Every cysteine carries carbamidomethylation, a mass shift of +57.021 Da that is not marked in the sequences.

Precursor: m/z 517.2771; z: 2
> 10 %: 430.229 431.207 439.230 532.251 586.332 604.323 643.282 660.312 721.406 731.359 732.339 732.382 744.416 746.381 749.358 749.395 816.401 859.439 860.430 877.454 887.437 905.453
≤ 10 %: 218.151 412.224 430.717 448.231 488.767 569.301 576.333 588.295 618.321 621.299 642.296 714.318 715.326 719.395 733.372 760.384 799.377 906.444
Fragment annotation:
ion	m/z
y2	218.151
y4	430.229
y5	586.332
y6	749.395
y7	877.454
y7++	439.230
y8++	488.767
b5	604.323
b7	816.401
b8	887.437
y4-H2O	412.224
y5-NH3	569.301
y7-H2O	859.439
y7-NH3	860.430
y7-NH3++	430.717
b7-NH3	799.377
internal QYR	448.231
internal YRPD	532.251
Suggested sequence: GVQYRPDAK
Assignment confidence: 99%
Modified residues: none
Explained intensity: 66%

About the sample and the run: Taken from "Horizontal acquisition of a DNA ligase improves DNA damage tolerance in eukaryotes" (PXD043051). Derived from Adineta vaga. Protein cleavage by trypsin. These spectra were measured on timsTOF Pro.